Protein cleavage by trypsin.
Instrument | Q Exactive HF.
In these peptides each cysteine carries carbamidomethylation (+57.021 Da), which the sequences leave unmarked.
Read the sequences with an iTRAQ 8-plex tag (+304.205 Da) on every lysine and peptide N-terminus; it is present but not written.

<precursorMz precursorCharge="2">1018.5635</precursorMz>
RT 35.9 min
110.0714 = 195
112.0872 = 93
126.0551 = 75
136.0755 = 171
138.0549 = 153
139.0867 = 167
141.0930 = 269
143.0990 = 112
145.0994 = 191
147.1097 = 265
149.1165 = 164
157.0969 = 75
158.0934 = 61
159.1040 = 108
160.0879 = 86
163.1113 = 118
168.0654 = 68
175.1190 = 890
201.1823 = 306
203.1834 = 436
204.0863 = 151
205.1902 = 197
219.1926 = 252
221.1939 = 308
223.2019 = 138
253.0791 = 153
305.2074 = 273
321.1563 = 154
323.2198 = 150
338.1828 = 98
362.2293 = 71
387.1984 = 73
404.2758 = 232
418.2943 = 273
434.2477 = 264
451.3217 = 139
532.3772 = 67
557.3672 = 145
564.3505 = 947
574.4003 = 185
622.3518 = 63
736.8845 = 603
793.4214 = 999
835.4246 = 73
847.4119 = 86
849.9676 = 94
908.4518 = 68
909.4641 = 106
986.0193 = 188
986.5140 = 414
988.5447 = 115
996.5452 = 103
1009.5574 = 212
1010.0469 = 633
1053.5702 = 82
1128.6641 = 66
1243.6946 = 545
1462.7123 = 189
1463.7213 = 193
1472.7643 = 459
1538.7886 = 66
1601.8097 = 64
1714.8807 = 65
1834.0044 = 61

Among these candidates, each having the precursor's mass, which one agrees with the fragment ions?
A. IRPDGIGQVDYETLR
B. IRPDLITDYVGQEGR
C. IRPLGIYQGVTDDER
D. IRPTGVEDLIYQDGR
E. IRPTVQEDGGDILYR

E, sequence IRPTVQEDGGDILYR. Matched b and y ions by option: 4 for A, 4 for B, 4 for C, 4 for D and 14 for E.

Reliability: 0.99
Marked peaks:
ion	m/z
y1+	175.1190
y2+	338.1828
y4+	564.3505
y7+	793.4214
y8+	908.4518
y13+	1462.7123
b1+	418.2943
b2+	574.4003
b7+	1128.6641
b8+	1243.6946
b8++	622.3518
b11+	1472.7643
b11++	736.8845
b13++	849.9676
y1-NH3+	158.0934
y2-NH3+	321.1563
y14-NH3+	1601.8097
b2-NH3+	557.3672
parent-H2O++	1009.5574
parent-NH3++	1010.0469
R-NH3 immonium	112.0872
Y immonium	136.0755
y13+ M+1	1463.7213